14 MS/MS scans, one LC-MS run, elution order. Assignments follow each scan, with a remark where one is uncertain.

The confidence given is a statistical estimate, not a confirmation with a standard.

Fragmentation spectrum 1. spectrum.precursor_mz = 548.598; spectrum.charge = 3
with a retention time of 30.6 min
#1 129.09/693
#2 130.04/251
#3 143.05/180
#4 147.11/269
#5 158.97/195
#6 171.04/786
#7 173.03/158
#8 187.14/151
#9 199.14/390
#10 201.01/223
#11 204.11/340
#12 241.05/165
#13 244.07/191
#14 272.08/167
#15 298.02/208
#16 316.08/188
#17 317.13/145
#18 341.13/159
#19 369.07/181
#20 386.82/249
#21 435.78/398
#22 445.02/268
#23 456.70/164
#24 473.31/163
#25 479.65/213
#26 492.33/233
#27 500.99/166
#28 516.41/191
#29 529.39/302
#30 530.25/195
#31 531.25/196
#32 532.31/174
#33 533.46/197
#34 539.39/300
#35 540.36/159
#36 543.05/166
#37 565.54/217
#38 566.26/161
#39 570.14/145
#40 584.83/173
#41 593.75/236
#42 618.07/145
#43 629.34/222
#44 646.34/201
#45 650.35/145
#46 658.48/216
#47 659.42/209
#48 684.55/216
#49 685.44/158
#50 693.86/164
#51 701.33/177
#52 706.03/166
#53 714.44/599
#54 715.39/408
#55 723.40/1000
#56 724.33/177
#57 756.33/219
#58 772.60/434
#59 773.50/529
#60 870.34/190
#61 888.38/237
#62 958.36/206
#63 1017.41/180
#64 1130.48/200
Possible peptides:
- EEQAEVAD[+57.0215]PKDLDK | low, 55%
- EEQAEVADPKD[+57.0215]LDK | very low, 15%
- something unlisted | very low, 30%
Marked peaks (best match):
y_1-H2O+	129.09
y_1+	147.11
b_2-H2O+	241.05
y_2-H2O+	244.07
b_3-H2O+	369.07
y_4-NH3+	473.31
y_8++	479.65
y_9++	529.39
b_5-NH3+	570.14
y_10++	593.75
y_11++	629.34
y_8+	958.36

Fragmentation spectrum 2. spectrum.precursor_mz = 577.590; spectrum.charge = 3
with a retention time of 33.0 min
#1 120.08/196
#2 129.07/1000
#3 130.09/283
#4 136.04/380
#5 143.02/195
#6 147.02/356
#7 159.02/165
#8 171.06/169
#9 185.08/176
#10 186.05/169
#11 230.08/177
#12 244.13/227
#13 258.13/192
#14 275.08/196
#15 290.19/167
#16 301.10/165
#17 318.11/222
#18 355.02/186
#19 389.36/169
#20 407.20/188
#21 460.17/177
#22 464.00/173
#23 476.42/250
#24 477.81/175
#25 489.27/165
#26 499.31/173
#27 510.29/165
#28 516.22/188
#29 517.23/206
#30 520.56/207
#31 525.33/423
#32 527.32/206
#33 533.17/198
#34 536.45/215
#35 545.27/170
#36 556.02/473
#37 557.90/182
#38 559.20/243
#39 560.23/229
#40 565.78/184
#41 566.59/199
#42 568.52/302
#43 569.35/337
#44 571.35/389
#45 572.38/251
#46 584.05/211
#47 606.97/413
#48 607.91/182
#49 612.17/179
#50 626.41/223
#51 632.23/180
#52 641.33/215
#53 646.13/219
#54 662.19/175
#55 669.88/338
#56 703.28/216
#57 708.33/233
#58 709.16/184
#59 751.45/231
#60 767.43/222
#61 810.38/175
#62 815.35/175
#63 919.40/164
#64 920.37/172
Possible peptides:
- NDYDGKYD[+57.0215]ADEIQK | low, 45%
- NDYD[+57.0215]GKYDADEIQK | very low, 20%
- NDYDGK[+57.0215]YDADEIQK | very low, 5%
- something unlisted | very low, 30%
Marked peaks (best match):
y_1-H2O+	129.07
Imm-Y	136.04
y_1+	147.02
b_2+	230.08
y_2-NH3+	258.13
y_2+	275.08
y_4-H2O+	499.31
y_4+	517.23
y_9++	584.05
y_5+	632.23
y_11++	669.88
y_6+	703.28
y_12++	751.45

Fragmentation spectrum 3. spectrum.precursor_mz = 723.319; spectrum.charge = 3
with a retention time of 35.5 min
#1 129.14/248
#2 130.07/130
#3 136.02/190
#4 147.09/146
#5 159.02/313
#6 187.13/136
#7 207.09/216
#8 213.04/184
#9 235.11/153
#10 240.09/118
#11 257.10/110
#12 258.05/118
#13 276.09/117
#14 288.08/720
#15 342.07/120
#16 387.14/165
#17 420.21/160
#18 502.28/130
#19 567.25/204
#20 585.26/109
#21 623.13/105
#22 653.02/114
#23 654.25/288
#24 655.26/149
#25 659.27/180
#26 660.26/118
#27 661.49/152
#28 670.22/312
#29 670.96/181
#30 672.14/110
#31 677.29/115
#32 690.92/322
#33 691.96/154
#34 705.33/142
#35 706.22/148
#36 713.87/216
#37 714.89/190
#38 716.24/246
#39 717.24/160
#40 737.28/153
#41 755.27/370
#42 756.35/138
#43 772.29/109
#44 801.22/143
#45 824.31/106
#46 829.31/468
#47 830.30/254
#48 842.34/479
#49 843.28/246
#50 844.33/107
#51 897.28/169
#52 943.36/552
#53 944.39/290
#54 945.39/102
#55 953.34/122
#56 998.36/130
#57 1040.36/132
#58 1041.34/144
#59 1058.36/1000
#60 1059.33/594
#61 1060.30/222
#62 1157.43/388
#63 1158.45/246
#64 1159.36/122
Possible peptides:
- YAH[+57.0215]ETGIPDETC[+57.0215]NNYQAK | low, 50%
- YAHE[+57.0215]TGIPDETC[+57.0215]NNYQAK | very low, 20%
- something unlisted | very low, 30%
Marked peaks (best match):
y_1-H2O+	129.14
Imm-Y	136.02
y_1+	147.09
a_2+	207.09
b_2+	235.11
y_5+	623.13
b_5+	659.27
y_11++	670.22
b_6+ or b_12++	716.24
y_6+	737.28
y_13++	755.27
b_7+	829.31
y_7+	897.28
y_8+	998.36
b_9+	1041.34

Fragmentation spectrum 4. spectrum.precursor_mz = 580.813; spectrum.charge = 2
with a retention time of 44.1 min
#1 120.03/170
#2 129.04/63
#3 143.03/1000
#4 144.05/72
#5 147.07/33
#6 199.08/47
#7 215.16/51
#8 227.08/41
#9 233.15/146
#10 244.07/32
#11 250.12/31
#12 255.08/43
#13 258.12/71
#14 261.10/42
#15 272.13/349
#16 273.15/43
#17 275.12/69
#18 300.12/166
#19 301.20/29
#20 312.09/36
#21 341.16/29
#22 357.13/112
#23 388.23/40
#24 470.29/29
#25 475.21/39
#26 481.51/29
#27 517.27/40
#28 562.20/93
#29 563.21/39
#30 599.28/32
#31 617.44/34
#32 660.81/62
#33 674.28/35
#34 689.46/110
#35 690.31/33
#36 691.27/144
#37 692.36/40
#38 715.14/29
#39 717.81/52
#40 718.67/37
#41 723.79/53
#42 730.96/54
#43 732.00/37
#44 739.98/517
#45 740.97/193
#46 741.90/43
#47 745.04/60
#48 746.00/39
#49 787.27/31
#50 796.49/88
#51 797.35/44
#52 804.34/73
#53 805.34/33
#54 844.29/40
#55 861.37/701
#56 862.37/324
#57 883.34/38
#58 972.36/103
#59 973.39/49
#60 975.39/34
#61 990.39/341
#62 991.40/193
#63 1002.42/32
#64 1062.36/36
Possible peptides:
- [+57.0215]-IEGLESSLQK | moderate, 70%
- something unlisted | very low, 30%
Marked peaks:
y_1-H2O+	129.04
a_1+	143.03
y_1+	147.07
y_2-NH3+	258.12
a_2+	272.13
y_2+	275.12
b_2+	300.12
b_3+	357.13
y_3+	388.23
b_4+	470.29
y_4+	475.21
y_5+	562.20
y_5+ iso1	563.21
b_5+	599.28
y_6-NH3+	674.28
y_6+	691.27
y_6+ iso1	692.36
y_7-NH3+	787.27
y_7+	804.34
y_7+ iso1	805.34
y_8-NH3+	844.29
y_8+	861.37
y_8+ iso1	862.37
y_9-H2O+	972.36
y_9+	990.39
y_9+ iso1	991.40

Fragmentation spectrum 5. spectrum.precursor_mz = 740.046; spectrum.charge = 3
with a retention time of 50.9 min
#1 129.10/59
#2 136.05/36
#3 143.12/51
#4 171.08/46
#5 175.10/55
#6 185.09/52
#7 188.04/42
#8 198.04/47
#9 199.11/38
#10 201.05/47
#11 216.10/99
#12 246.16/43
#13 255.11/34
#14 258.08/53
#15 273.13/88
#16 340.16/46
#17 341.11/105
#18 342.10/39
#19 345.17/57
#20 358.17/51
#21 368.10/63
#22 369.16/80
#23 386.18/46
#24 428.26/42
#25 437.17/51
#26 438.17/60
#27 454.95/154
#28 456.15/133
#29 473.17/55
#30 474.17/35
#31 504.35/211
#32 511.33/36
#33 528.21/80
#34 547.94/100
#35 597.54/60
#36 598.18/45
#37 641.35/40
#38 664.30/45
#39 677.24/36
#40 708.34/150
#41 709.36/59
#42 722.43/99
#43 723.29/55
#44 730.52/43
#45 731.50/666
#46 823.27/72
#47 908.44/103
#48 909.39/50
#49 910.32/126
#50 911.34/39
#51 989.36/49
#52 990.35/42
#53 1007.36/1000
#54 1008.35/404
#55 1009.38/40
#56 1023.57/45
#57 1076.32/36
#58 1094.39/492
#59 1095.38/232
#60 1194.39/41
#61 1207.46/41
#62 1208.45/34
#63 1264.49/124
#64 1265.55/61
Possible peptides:
- GNPDGQDIANGGVDPGLLPAK[+57.0215]R | low, 40%
- something unlisted | low, 60%
Marked peaks:
y_1+	175.10
y_3++	216.10
y_8++	454.95
y_4+	528.21
y_5+	641.35
y_8+	908.44
y_8+ iso1	909.39
y_9+	1023.57

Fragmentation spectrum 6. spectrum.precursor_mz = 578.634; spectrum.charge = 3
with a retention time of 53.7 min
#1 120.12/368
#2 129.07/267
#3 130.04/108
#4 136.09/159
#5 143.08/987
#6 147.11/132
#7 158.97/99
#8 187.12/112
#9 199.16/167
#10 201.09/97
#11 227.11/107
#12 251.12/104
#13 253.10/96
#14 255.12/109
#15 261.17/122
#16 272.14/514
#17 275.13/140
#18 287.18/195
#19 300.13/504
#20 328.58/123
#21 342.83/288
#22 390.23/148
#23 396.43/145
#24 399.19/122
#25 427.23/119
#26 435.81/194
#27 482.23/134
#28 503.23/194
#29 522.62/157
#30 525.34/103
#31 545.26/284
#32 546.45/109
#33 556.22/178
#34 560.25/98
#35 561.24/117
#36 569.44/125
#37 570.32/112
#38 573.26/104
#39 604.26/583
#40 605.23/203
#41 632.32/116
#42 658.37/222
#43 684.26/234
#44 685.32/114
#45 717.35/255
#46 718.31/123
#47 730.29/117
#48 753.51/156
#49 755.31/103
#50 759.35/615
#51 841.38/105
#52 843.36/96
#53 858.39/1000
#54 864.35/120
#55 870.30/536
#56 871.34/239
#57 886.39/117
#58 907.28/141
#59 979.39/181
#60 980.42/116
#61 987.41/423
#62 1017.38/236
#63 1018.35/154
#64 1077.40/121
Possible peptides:
- IRD[+57.0215]NQADFITLDAGK | low, 45%
- [+57.0215]-IRDNQADFITLDAGK | very low, 25%
- something unlisted | very low, 30%
Marked peaks (best match):
Imm-F	120.12
y_1-H2O+	129.07
y_1+	147.11
b_2-NH3+	253.10
y_3+	275.13
b_5++	342.83
y_4+	390.23
b_7++	435.81
y_5+	503.23
b_4+	556.22
y_6+	604.26
y_6+ iso1	605.23
b_5+	684.26
b_5+ iso1	685.32
y_7+	717.35
y_7+ iso1	718.31
b_12++	730.29
b_6+	755.31
y_8+	864.35
b_7+	870.30
b_7+ iso1	871.34
y_9+	979.39
y_9+ iso1	980.42
b_8+	1017.38
b_8+ iso1	1018.35

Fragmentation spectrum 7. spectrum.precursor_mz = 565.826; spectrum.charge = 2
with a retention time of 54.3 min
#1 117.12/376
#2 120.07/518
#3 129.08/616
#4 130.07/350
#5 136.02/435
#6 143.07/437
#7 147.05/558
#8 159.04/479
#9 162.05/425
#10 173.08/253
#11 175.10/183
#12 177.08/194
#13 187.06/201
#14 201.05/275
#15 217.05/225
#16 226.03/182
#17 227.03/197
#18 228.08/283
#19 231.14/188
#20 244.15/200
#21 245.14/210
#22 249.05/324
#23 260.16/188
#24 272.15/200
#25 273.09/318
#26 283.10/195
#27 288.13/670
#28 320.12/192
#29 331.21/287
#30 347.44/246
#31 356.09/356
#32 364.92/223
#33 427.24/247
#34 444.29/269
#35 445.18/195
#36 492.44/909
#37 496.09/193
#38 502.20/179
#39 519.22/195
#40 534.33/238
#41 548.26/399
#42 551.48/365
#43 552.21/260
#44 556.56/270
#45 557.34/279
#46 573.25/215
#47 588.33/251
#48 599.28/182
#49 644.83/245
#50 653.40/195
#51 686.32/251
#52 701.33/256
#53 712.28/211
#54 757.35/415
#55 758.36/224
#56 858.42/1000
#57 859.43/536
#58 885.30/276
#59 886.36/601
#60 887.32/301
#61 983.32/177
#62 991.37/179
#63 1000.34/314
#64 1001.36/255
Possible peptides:
- [+57.0215]-SQTALEIALK | moderate, 65%
- something unlisted | very low, 35%
Marked peaks:
a_1+	117.12
y_1-H2O+	129.08
y_1+	147.05
a_2+	245.14
y_2+	260.16
b_2+	273.09
y_3+	331.21
b_3-H2O+	356.09
y_4-NH3+ or b_4-H2O+	427.24
y_4+	444.29
b_4+	445.18
y_5+	573.25
y_6+	686.32
y_7+	757.35
y_7+ iso1	758.36
y_8+	858.42
y_8+ iso1	859.43

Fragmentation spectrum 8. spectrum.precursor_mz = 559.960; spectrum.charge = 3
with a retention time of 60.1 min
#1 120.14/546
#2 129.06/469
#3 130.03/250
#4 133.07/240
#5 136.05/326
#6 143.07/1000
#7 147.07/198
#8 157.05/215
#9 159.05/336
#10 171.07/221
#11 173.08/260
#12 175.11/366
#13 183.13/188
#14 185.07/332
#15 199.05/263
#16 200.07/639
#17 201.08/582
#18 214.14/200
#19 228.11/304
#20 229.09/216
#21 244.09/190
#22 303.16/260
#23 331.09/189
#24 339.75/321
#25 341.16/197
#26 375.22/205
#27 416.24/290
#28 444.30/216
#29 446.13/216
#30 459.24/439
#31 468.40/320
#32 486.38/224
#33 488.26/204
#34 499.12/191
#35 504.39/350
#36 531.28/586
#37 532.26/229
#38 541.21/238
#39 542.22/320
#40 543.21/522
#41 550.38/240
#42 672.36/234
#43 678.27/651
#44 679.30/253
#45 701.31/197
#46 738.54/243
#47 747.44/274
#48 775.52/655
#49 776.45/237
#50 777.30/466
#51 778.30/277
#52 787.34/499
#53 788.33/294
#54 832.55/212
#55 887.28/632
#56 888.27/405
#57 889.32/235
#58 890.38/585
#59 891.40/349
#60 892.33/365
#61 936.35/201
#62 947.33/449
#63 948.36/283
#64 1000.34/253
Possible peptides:
- ALEH[+57.0215]YTDIFDIKR | low, 40%
- [+57.0215]-ALEHYTDIFDIKR | very low, 15%
- ALE[+57.0215]HYTDIFDIKR | very low, 15%
- something unlisted | very low, 30%
Marked peaks (best match):
Imm-F	120.14
Imm-Y	136.05
a_2+ or y_1-H2O+	157.05
y_1+	175.11
b_2+	185.07
y_2+	303.16
y_5++	339.75
y_3+	416.24
b_7++	444.30
y_8++	504.39
y_4+	531.28
y_4+ iso1	532.26
y_5+	678.27
y_5+ iso1	679.30
y_11++	747.44
b_7+	887.28
b_7+ iso1	888.27
b_8+	1000.34

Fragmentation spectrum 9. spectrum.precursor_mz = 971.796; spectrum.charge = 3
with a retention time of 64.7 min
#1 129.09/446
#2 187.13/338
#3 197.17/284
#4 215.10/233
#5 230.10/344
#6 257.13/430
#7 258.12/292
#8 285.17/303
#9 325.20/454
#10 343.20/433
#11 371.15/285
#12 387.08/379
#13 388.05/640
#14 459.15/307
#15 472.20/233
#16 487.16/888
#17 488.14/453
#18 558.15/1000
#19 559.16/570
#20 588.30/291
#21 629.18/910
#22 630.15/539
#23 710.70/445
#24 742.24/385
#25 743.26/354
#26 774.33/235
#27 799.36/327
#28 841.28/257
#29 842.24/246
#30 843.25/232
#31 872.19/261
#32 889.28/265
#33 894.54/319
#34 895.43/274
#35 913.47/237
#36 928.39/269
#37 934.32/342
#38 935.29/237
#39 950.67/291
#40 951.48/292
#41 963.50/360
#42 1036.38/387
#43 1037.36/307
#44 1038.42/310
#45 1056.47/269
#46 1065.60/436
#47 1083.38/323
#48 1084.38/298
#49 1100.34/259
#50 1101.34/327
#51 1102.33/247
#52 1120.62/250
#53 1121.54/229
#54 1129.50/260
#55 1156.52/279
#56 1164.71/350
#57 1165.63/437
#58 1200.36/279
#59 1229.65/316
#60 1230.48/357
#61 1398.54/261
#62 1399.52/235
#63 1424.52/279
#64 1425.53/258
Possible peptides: unassigned

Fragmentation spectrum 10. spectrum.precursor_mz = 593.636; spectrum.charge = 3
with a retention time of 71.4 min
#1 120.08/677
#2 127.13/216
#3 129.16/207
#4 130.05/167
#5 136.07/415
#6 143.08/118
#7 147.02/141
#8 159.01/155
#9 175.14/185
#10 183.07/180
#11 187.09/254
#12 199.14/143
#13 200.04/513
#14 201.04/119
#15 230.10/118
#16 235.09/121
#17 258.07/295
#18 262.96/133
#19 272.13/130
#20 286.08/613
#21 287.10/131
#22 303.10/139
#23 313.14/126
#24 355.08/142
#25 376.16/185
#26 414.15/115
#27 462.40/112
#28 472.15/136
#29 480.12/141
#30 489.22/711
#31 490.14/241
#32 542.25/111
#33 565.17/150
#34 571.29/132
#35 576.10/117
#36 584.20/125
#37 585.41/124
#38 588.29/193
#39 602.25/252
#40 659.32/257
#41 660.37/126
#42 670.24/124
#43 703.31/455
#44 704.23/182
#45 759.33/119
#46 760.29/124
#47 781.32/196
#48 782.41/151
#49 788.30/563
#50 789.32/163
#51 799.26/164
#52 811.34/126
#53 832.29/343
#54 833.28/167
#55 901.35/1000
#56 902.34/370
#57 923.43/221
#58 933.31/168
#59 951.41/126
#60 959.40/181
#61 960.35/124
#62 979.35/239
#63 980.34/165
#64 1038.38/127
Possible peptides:
- AQITQQEFETIWQR at M+1 | very high, 99%
Marked peaks:
Imm-F	120.08
Imm-W	159.01
y_1+	175.14
b_2+	200.04
y_2-NH3+	286.08
y_2+	303.10
b_3+	313.14
b_4+	414.15
y_3-NH3+	472.15
y_3+	489.22
b_5+	542.25
y_4+	602.25
b_6+	670.24
y_5+	703.31
y_5+ iso1	704.23
b_7+	799.26
y_6+	832.29
y_6+ iso1	833.28
y_7+	979.35
y_7+ iso1	980.34

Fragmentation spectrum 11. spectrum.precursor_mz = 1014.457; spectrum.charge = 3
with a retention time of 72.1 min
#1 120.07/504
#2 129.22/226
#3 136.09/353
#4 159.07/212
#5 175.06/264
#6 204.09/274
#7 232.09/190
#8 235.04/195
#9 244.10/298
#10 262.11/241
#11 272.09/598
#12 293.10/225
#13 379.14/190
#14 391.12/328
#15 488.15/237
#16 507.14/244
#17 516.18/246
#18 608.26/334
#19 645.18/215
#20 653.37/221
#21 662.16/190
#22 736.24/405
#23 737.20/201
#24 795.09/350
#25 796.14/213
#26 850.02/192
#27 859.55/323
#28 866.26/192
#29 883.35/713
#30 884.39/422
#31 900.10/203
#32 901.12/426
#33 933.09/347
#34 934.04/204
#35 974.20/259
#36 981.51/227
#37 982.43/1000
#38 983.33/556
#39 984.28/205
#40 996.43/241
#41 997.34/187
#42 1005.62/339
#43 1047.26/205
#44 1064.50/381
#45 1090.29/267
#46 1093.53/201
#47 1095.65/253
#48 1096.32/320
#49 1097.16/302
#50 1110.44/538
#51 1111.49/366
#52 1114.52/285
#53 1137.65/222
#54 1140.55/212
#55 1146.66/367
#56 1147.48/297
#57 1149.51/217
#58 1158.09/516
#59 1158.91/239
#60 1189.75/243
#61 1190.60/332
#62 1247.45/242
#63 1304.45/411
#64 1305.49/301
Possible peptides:
- VGDFNESTYYM[+15.9949]EGNLGHQVFQTQFGR at M+1 | high, 95%
Marked peaks:
Imm-F	120.07
Imm-Y	136.09
y_1+	175.06
y_2+	232.09
a_3+	244.10
b_3+	272.09
y_3+	379.14
y_4+	507.14
b_5-NH3+	516.18
y_5+	608.26
b_6-NH3+	645.18
b_6+	662.16
y_6+	736.24
y_6+ iso1	737.20
y_14++	795.09
y_15++	859.55
y_7-NH3+	866.26
y_7+	883.35
y_7+ iso1	884.39
y_16++	933.09
y_8+	982.43
y_8+ iso1	983.33
y_9-NH3+	1093.53
y_18++	1096.32
y_9+	1110.44
y_9+ iso1	1111.49
y_19-H2O++	1137.65
y_19++	1146.66
y_10+	1247.45
y_11+	1304.45
y_11+ iso1	1305.49

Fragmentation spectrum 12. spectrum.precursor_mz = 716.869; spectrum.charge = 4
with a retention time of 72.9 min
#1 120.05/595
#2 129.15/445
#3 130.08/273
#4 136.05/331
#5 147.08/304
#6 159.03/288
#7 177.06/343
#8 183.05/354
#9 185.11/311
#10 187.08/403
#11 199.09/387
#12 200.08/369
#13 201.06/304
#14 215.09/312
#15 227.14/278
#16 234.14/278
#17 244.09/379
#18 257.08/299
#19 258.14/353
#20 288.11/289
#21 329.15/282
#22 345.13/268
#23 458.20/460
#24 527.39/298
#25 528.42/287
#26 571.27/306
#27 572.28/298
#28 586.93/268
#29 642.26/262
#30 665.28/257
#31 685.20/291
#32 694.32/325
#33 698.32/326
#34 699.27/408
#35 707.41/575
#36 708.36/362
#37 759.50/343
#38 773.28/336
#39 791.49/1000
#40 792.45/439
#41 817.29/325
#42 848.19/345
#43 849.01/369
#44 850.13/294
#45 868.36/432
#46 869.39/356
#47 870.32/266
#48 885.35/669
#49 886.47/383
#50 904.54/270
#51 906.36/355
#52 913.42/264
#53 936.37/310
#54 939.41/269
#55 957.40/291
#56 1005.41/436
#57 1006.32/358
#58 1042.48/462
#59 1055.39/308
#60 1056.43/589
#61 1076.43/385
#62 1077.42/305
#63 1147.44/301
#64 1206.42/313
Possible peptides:
- LTSPDKDVTVINPDSSVVEILDH[+57.0215]DAK | low, 50%
- LTSPDKDVTVINPDSSVVEILDHD[+57.0215]AK | very low, 20%
- something unlisted | very low, 30%
Marked peaks (best match):
y_1-H2O+	129.15
y_1+	147.08
a_2+	187.08
b_2+	215.09
y_4+	527.39
y_5+ or b_6+	642.26
y_14++	791.49
y_7+	868.36
b_17++	885.35
b_9-H2O+	939.41
b_9+	957.40
y_18++	1005.41
b_20++	1055.39
b_10+	1056.43

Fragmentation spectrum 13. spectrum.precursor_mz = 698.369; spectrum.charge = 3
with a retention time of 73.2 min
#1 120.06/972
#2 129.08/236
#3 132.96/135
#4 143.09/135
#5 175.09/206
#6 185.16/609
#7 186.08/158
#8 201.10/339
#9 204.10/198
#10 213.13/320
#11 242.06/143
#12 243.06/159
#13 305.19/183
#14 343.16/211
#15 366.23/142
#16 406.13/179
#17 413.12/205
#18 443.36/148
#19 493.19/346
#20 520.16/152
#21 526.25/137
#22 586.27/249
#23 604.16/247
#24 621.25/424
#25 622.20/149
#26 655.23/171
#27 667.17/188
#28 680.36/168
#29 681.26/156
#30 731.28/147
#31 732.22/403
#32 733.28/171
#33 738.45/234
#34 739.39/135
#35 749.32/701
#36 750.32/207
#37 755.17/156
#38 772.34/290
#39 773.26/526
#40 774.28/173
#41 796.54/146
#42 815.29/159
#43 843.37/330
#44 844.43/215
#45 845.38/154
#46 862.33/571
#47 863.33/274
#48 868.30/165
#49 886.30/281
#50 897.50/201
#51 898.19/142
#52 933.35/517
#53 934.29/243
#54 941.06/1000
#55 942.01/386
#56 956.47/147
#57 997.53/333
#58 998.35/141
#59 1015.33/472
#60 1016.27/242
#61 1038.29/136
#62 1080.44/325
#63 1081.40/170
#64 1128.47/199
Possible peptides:
- VLSSDDYGKD[+57.0215]LASVNALLR | low, 60%
- VLSSDD[+57.0215]YGKDLASVNALLR | very low, 10%
- something unlisted | very low, 30%
Marked peaks (best match):
y_1+	175.09
a_2+	185.16
y_3++	201.10
b_2+	213.13
y_6++	343.16
y_13+++	493.19
y_5+	586.27
y_7+	772.34
y_14++	796.54
y_8+	843.37
y_8+ iso1	844.43
y_16++	897.50
y_17++	941.06
y_9+	956.47
y_18++	997.53
y_10+	1128.47

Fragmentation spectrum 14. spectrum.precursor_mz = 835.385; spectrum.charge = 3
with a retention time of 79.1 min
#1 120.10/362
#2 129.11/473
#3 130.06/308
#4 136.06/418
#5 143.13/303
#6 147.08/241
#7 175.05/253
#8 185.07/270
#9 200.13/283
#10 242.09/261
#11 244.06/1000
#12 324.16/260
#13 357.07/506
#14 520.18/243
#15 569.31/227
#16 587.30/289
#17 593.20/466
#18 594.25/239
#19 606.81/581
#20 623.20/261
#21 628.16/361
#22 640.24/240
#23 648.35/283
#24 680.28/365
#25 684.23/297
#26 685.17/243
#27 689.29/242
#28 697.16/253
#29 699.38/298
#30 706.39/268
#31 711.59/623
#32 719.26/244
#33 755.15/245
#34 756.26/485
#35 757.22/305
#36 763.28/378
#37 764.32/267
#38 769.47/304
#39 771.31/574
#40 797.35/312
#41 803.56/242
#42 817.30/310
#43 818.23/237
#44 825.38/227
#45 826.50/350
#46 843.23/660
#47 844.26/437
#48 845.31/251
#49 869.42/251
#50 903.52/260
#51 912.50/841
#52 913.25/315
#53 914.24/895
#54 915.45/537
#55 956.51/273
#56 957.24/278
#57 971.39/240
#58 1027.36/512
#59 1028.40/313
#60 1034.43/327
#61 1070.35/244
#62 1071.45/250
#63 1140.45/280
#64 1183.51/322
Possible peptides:
- DQIYC[+57.0215]PPETC[+57.0215]VLLASYSC[+57.0215]QAK at M+1 | very high, 99%
Marked peaks:
y_1-H2O+	129.11
Imm-Y	136.06
y_1+	147.08
y_2-H2O+	200.13
b_2+	244.06
b_3+	357.07
b_4+	520.18
y_5+	593.20
y_5+ iso1	594.25
b_5+	680.28
y_6+	756.26
y_6+ iso1	757.22
y_7+	843.23
y_7+ iso1	844.26
y_16-H2O++	903.52
y_16++	912.50
y_8+	914.24
y_9+	1027.36
y_9+ iso1	1028.40
b_18-H2O++	1070.35
y_10+	1140.45

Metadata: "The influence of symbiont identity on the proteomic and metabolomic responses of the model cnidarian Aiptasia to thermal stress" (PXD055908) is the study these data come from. The sample originates from Exaiptasia diaphana. The study asks how the identity of the dinoflagellate symbiont (native Breviolum minutum versus non-native Symbiodinium microadriaticum or Durusdinium trenchii) shapes the host proteome and metabolome response of the anemone Aiptasia to heat stress. Inoculated anemones were kept at control temperature or ramped to 32 °C, with 5 replicate jars per symbiont and temperature, and the host fraction was analysed. Conditions of this sample: material: host tissue fraction (symbionts removed). The enzyme used for digestion was trypsin. Mass spectrometer: Orbitrap Fusion Lumos. Fragmentation method: HCD. The fragment scans are low resolution (about ±0.5 m/z).